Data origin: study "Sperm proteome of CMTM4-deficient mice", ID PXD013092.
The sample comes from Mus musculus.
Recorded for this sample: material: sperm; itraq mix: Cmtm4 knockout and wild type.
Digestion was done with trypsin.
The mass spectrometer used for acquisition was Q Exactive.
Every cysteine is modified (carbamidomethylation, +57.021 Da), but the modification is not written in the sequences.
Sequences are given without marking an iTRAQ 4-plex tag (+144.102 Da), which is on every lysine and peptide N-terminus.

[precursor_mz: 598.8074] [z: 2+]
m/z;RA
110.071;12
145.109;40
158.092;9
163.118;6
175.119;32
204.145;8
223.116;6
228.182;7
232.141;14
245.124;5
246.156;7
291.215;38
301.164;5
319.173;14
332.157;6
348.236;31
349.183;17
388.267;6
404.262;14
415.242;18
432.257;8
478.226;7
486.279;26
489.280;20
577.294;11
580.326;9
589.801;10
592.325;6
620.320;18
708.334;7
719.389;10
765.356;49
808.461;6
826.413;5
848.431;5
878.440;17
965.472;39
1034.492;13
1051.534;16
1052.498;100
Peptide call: SSLGMVESSR (0.99)
PTMs: only the fixed ones | Theoretical neutral mass: 1195.5989 Da | Precursor error: +1.1 ppm | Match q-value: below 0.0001 | Organism: Mus musculus | Measured neutral mass: 1195.600 Da | Residues the ladder does not order: none
Marked peaks:
m/z 145.11: intact tag
m/z 158.09: y1-NH3
m/z 175.12: y1
m/z 204.15: a1
m/z 232.14: b1
m/z 245.12: y2-NH3
m/z 301.16: b2-H2O
m/z 319.17: b2
m/z 332.16: y3-NH3
m/z 349.18: y3
m/z 404.26: a3
m/z 432.26: b3
m/z 478.23: y4
m/z 489.28: b4
m/z 577.29: y5
m/z 589.80: parent-H2O 2+
m/z 592.33: a5
m/z 620.32: b5
m/z 708.33: y6
m/z 719.39: b6
m/z 765.36: y7
m/z 848.43: b7
m/z 878.44: y8
m/z 965.47: y9